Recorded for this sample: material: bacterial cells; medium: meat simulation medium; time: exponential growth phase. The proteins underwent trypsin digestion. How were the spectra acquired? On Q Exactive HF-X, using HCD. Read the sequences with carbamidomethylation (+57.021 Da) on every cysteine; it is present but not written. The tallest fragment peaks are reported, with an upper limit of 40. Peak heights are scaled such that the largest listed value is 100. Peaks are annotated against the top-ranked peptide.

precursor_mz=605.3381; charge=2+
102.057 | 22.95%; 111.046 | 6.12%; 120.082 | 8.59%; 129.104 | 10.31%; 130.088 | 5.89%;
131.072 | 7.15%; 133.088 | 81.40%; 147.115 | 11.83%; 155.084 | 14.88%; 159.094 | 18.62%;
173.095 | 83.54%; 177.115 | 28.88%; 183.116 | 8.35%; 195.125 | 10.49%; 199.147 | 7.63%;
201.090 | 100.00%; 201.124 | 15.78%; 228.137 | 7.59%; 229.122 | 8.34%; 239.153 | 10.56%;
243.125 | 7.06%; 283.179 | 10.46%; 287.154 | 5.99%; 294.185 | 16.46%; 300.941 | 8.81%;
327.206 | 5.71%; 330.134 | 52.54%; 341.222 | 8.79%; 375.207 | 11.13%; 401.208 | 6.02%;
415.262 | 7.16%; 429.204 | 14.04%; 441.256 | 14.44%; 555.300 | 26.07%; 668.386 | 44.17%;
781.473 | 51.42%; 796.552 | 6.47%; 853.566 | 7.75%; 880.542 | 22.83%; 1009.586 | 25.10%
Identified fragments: 147.115 (y(1)), 294.185 (y(2)), 441.256 (y(3)), 555.300 (y(4)), 668.386 (y(5)), 781.473 (y(6)), 880.542 (y(7)), 1009.586 (y(8)), 201.090 (b(2)), 330.134 (b(3)), 429.204 (b(4)), 129.104 (y(1)-18), 130.088 (y(1)-17), 173.095 (a(2)), 401.208 (a(4)), 228.137 (internal LN), 229.122 (internal EV), 341.222 (internal ILN), 375.207 (internal LNF), 102.057 (Imm-E), 120.082 (Imm-F)
Best hit: AEEVILNFFK, almost certain, 99%
Mass error: +14.5 ppm
Cleavages seen: 8 of 9
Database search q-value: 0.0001
Source protein: Putative competence-damage inducible protein (cinA, A0A1D2L7N7)
Residues whose order the peaks leave open: A1-E2